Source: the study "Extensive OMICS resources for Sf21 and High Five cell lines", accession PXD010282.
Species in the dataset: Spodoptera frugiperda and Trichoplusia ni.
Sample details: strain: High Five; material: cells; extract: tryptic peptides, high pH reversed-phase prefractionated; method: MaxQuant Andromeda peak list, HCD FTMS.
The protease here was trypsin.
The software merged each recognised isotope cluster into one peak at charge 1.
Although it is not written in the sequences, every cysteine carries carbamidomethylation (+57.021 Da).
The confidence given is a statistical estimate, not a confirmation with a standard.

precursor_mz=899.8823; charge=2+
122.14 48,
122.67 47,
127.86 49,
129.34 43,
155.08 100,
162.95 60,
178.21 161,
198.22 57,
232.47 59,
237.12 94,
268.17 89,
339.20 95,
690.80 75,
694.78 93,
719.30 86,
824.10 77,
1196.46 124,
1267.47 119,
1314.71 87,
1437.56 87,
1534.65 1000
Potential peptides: {"YTPGLACEYHEESDK": "90%"}
Modifications: only the fixed ones
Precursor error: -0.9 ppm
Neutral mass: 1797.750 Da
Residues the ladder does not order: Y1-T2, L5-A6, C7-K15
Marked peaks: {"y13": 1534.65, "y9": 1196.46, "int(PG)": 155.08, "int(PGLA)": 339.20, "a2": 237.12, "int(PGL)": 268.17, "y12++": 719.30, "y11++": 690.80}